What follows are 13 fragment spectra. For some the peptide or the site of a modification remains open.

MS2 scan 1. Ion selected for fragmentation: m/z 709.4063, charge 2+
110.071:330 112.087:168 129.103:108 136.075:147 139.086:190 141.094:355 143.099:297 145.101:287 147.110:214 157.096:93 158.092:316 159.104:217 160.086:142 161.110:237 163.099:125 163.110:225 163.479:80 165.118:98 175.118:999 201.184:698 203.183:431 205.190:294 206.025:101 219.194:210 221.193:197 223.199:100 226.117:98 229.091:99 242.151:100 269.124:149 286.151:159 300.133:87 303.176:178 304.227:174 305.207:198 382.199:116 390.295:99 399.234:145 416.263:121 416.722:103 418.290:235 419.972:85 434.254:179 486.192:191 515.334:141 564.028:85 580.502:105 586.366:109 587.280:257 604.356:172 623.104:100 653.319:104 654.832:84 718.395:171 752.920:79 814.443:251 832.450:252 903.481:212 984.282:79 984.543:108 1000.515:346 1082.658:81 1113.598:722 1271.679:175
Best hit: (itraq8)-LGENNAVLQR (0.99)
Explained peaks:
y1+ 175.118
y9+ 1000.515
y1-NH3+ 158.092
b5+ 832.450
y7+ 814.443
b1+ 418.290
b6+ 903.481
y2+ 303.176
b3+ 604.356
b4+ 718.395
imm(R-NH3) 112.087
y2-NH3+ 286.151
y3-NH3+ 399.234
y4+ 515.334
y3+ 416.263
y5+ 586.366
b7-H2O+ 984.543
a1+ 390.295

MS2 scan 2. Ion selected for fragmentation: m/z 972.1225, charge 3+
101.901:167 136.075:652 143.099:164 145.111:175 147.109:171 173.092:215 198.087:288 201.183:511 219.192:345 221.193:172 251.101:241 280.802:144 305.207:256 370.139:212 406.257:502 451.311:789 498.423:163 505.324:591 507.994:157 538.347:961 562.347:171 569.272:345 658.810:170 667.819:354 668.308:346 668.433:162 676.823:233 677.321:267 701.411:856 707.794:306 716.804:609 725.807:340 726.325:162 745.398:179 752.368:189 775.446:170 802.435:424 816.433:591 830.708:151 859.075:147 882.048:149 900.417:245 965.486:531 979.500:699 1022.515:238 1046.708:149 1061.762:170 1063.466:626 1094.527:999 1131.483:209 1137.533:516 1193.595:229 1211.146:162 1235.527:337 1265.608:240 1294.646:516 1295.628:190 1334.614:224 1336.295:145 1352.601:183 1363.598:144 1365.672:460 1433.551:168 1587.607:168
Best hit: (itraq8)-TVGS(ph)GGGYGDQSVATVDYDYSK(itraq8) (0.99)
Explained peaks:
y6+ 1094.527
y2+ 538.347
y3+ 701.411
y1+ 451.311
y5+ 979.500
imm(Y) 136.075
b8+ 1063.466
y4+ 816.433
b2+ 505.324
b8-H3PO4+ 965.486
b10-H3PO4+ 1137.533
y8+ 1294.646
b1+ 406.257
y9+ 1365.672
b7-H3PO4+ 802.435
b10+ 1235.527
b7+ 900.417
int. YS 251.101
b11-H3PO4+ 1265.608
b9-H3PO4+ 1022.515
y7+ 1193.595
int. AT 173.092
b3+ 562.347
b11+ 1363.598

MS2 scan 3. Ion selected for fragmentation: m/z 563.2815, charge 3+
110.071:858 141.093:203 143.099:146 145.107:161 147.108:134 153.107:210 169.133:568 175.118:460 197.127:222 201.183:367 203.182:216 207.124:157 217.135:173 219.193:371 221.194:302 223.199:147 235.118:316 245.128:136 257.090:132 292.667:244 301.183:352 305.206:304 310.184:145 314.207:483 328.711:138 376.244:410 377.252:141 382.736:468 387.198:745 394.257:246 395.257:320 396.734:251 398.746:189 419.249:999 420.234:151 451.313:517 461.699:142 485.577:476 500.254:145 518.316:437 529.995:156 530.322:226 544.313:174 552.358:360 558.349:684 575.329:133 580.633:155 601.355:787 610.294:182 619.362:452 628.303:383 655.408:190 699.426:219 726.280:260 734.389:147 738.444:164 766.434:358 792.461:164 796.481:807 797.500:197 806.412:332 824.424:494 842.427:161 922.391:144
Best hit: (itraq8)-NVTFPVAST(ph)PDR (0.80) / (itraq8)-NVTFPVAS(ph)TPDR (0.20)
The fragments leave the site open.
Explained peaks, assuming the first:
b1+ 419.249
b3-H2O+ 601.355
y3+ 387.198
y8-H3PO4+ 824.424
y1+ 175.118
b3+ 619.362
b2+ 518.316
y6-H3PO4+ 628.303
b4+ 766.434
tag ion 305.206
y6+ 726.280
y8+ 922.391
y8++ 461.699

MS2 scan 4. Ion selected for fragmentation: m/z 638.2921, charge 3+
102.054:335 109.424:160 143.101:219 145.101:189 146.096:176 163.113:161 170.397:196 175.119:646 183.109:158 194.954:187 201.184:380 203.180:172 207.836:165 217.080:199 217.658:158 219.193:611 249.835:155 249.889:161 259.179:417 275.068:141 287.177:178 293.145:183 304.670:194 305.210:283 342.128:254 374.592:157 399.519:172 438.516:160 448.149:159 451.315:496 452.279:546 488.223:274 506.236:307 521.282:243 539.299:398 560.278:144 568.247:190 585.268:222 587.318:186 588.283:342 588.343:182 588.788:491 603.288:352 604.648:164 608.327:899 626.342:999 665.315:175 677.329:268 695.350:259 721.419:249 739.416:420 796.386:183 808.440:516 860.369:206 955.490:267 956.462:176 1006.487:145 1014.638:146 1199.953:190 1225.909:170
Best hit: (itraq8)-FSSLSETSS(ph)PPSM(ox)R (0.80) / (itraq8)-FSSLSETS(ph)SPPSM(ox)R (0.15) / (itraq8)-FSSLSET(ph)SSPPSM(ox)R (0.05)
The fragments leave the site open.
Explained peaks, assuming the first:
b3+ 626.342
b3-H2O+ 608.327
y1+ 175.119
b1+ 452.279
b5-H2O+ 808.440
b4+ 739.416
y5+ 603.288
imm(E) 102.054
y4+ 506.236
tag ion 305.210
y4-H2O+ 488.223
b6+ 955.490
b4-H2O+ 721.419
y5-H2O++ 293.145

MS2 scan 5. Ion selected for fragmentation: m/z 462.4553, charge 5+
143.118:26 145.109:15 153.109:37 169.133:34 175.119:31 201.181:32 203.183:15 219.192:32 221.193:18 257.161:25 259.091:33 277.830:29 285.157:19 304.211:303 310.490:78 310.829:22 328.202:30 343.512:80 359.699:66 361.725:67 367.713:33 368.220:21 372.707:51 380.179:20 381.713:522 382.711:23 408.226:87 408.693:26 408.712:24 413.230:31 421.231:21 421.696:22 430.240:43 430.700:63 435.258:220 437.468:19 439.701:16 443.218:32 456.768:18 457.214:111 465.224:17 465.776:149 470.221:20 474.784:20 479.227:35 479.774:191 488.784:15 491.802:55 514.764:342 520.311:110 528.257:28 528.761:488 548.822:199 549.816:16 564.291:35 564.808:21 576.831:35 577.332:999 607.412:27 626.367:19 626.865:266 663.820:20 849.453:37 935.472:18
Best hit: (itraq8)-MRST(ph)PVVGGGLFDK(itraq8)R (0.55) / (itraq8)-MRS(ph)TPVVGGGLFDK(itraq8)R (0.45)
The fragments leave the site open.
Explained peaks, assuming the first:
y8++ 577.332
b4-H3PO4++ 381.713
b6++ 528.761
y2++ 304.211
y9++ 626.865
y4++ 435.258
y7++ 548.822
b6-H3PO4++ 479.774
y6++ 520.311
y3++ 361.725
b4++ 430.700
y5++ 491.802
b5-H3PO4++ 430.240
b5++ 479.227
y1+ 175.119
y5+++ 328.202
y2+ 607.412
b4-H2O++ 421.696
b10++ 663.820
b5-H2O++ 470.221

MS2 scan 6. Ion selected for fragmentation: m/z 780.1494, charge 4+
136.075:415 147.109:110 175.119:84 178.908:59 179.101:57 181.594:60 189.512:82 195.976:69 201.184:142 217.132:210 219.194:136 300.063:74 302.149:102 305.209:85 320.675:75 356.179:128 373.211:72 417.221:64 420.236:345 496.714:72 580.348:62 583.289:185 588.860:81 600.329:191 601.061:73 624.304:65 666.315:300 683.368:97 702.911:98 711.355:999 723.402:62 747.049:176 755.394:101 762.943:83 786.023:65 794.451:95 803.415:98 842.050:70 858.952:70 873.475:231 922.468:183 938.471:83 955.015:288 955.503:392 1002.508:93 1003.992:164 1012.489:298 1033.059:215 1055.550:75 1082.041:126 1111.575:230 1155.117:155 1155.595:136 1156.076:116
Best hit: (itraq8)-DYQPFGVYSANS(ph)SK(itraq8)TFK(itraq8)GE (0.70) / (itraq8)-DYQPFGVYS(ph)ANSSK(itraq8)TFK(itraq8)GE (0.15) / (itraq8)-DYQPFGVYSANSS(ph)K(itraq8)TFK(itraq8)GE (0.10) / (itraq8)-DYQPFGVYSANSSK(itraq8)T(ph)FK(itraq8)GE (0.05)
The fragments leave the site open.
Explained peaks, assuming the first:
b3+ 711.355
imm(Y) 136.075
b1+ 420.236
b6+ 1012.489
y12-H3PO4++ 955.015
y11-H3PO4++ 873.475
b7+ 1111.575
y14-H3PO4++ 1033.059
b2+ 583.289
y11++ 922.468
y12++ 1003.992
y16-H3PO4++ 1155.117
y14++ 1082.041
int. PFG 302.149
y7++ 702.911
a3+ 683.368
y9-H3PO4++ 794.451
tag ion 305.209

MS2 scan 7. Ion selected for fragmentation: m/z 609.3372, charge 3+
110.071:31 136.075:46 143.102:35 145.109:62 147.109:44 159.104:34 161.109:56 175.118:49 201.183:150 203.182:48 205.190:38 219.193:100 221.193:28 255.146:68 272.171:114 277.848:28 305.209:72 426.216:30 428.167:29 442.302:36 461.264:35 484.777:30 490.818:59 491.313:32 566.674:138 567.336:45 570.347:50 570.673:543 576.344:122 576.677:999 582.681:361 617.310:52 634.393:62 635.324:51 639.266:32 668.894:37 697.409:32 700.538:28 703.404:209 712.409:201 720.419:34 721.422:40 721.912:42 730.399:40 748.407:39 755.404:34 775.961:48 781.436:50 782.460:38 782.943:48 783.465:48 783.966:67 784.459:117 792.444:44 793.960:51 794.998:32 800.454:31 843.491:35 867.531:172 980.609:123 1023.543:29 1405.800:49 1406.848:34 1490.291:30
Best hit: (itraq8)-SS(ph)SSLLYK(itraq8)PR (0.55) / (itraq8)-SSSS(ph)LLYK(itraq8)PR (0.20) / (itraq8)-SSS(ph)SLLYK(itraq8)PR (0.15) / (itraq8)-S(ph)SSSLLYK(itraq8)PR (0.05)
The fragments leave the site open.
Explained peaks, assuming the first:
p-H3PO4+++ 576.677
y4+ 867.531
y5+ 980.609
y2+ 272.171
tag ion 305.209
y2-NH3+ 255.146
y8++ 634.393
y5++ 490.818
b4-H3PO4+ 635.324
y1+ 175.118
imm(Y) 136.075
b5-H3PO4+ 748.407
y9-H3PO4++ 668.894
b2-H3PO4+ 461.264

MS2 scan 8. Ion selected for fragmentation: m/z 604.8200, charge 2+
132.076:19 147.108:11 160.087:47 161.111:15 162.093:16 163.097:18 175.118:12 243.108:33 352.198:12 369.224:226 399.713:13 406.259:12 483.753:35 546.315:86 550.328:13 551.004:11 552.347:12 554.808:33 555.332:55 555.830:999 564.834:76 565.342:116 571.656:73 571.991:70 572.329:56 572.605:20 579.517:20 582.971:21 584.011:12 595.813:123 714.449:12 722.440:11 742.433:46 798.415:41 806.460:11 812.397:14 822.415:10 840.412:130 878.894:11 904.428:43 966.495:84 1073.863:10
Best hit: (itraq8)-TS(ph)LPGPPR (0.80)
Explained peaks:
p-H3PO4++ 555.830
y3+ 369.224
b5+ 840.412
p-H2O++ 595.813
b5-H3PO4+ 742.433
y1+ 175.118
y3-NH3+ 352.198
b1+ 406.259
b5-H2O+ 822.415

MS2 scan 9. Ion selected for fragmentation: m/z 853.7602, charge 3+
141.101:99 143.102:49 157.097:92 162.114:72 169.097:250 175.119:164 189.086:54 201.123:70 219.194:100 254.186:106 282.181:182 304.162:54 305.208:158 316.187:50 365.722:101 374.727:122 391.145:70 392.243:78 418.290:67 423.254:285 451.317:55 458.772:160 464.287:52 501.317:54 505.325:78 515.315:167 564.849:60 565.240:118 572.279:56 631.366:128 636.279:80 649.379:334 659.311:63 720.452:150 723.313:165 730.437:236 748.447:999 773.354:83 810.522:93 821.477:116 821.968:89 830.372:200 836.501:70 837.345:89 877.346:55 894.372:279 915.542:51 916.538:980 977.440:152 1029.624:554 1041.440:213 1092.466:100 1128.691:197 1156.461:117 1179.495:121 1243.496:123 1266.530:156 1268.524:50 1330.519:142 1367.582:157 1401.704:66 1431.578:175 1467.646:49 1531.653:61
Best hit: (itraq8)-SLGSVPAIVTSSDFGNSANM(ox)ER (0.99)
Explained peaks:
b5+ 748.447
b7+ 916.538
b8+ 1029.624
b4+ 649.379
y8+ 894.372
int. PA 169.097
b5-H2O+ 730.437
y9+ 1041.440
y8-CH4SO+ 830.372
b9+ 1128.691
int. PAI 282.181
y13+ 1431.578
y6+ 723.313
y1+ 175.119
y13-CH4SO+ 1367.582
y12-CH4SO+ 1266.530
y9-CH4SO+ 977.440
a5+ 720.452
y12+ 1330.519
b4-H2O+ 631.366
y11+ 1243.496
y11-CH4SO+ 1179.495
y4+ 565.240
y10+ 1156.461
y10-CH4SO+ 1092.466
int. PA-CO 141.101
y7+ 837.345
y7-CH4SO+ 773.354
y5+ 636.279
b1+ 392.243
b2+ 505.325
int. TSSD 391.145
int. VT 201.123
y6-CH4SO+ 659.311
y5-CH4SO+ 572.279
y8-NH3+ 877.346
int. TS 189.086
y2+ 304.162

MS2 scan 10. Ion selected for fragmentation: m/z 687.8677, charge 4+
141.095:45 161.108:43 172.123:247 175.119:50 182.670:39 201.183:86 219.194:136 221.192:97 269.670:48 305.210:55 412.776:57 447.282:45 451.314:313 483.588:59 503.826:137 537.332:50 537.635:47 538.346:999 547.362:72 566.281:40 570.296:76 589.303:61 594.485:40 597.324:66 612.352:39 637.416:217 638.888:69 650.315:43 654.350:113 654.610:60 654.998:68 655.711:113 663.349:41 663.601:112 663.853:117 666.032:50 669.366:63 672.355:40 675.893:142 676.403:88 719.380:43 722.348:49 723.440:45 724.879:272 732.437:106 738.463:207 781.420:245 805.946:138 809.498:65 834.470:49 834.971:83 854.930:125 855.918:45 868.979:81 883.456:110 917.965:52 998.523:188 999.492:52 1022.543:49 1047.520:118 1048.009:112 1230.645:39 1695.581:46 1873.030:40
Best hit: (itraq8)-SK(itraq8)S(ph)ITQDLM(ox)GSSATVSK(itraq8) (0.65) / (itraq8)-S(ph)K(itraq8)SITQDLM(ox)GSSATVSK(itraq8) (0.30)
The fragments leave the site open.
Explained peaks, assuming the first:
y2+ 538.346
y1+ 451.314
b7++ 724.879
b8++ 781.420
y3+ 637.416
y4+ 738.463
b7-H3PO4++ 675.893
b9-H3PO4++ 805.946
b4-H3PO4++ 503.826
b9++ 854.930
b14-H2O++ 1047.520
b14-NH3++ 1048.009
b10++ 883.456
b8-H3PO4++ 732.437
b10-H3PO4++ M+1 834.971
y5+ 809.498
b2++ 412.776
tag ion 305.210
b11-H2O++ 917.965
b10-H3PO4++ 834.470
b3-H3PO4++ 447.282

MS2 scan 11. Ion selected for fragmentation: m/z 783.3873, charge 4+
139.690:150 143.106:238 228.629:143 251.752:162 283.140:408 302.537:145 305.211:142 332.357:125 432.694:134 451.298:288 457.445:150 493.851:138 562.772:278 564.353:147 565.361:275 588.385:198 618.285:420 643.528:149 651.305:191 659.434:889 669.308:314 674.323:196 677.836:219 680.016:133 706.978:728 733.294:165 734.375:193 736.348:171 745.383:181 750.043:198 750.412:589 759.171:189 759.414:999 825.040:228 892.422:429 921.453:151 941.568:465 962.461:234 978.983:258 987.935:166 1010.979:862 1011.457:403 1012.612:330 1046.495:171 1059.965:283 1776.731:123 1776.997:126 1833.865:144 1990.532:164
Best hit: (itraq8)-LGLAPGQAPAS(ph)PSGASTSYAGM(ox)APTSARR (0.60)
Explained peaks:
b4+ 659.434
y21-H3PO4++ 1010.979
y21+++ 706.978
b7+ 941.568
y18++ 892.422
int. PGQ 283.140
b8+ 1012.612
y21++ 1059.965
y14++ 736.348
y22-H3PO4++ 1046.495
tag ion 305.211

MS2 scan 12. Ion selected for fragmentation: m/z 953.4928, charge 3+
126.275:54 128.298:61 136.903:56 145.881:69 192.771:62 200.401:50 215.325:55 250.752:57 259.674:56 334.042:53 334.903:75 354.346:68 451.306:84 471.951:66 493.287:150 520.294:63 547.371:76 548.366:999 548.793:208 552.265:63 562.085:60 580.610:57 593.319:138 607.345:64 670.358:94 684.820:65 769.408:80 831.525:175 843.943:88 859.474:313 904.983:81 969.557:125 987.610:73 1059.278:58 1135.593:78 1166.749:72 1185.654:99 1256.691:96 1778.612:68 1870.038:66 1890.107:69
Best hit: (itraq8)-TSPPTAPTGAATESTVSS(ph)PSVPK(itraq8) (0.45) / (itraq8)-TSPPTAPTGAAT(ph)ESTVSSPSVPK(itraq8) (0.20) / (itraq8)-TSPPTAPTGAATESTVS(ph)SPSVPK(itraq8) (0.10) / (itraq8)-TSPPTAPTGAATES(ph)TVSSPSVPK(itraq8) (0.05)
The fragments leave the site open.
Explained peaks, assuming the first:
y2+ 548.366
b6+ 859.474
y5+ 831.525
b2+ 493.287
b10+ 1185.654
b11+ 1256.691

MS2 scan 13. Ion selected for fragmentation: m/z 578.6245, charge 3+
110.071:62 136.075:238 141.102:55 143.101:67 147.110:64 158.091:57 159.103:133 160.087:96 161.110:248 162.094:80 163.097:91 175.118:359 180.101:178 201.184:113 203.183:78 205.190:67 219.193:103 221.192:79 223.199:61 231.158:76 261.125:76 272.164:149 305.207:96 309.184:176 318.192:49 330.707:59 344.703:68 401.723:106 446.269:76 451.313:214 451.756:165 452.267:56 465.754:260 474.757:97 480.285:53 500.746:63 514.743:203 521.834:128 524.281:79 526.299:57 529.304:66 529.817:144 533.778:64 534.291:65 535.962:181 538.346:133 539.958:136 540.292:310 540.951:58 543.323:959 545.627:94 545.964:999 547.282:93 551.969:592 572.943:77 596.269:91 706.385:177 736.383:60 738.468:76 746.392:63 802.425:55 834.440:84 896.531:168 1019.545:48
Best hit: (itraq8)-RSS(ph)ANQYPASIR (0.70) / (itraq8)-RS(ph)SANQYPASIR (0.25)
The fragments leave the site open.
Explained peaks, assuming the first:
p-H3PO4+++ 545.964
y5+ 543.323
y1+ 175.118
b6-H3PO4++ 465.754
imm(Y) 136.075
b6++ 514.743
y6+ 706.385
b3-H3PO4++ 309.184
y5++ 272.164
b5-H3PO4++ 401.723
b7-H3PO4++ 547.282
b7++ 596.269
y7+ 834.440
p-NH3+++ 572.943
y4+ 446.269
b1++ 231.158
b4-H3PO4++ 344.703
y1-NH3+ 158.091
y5-NH3+ 526.299

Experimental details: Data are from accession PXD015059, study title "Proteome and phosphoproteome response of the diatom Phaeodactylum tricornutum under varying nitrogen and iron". Sample from Phaeodactylum tricornutum. The peptides result from digestion with trypsin. The mass spectrometer was LTQ Orbitrap Velos.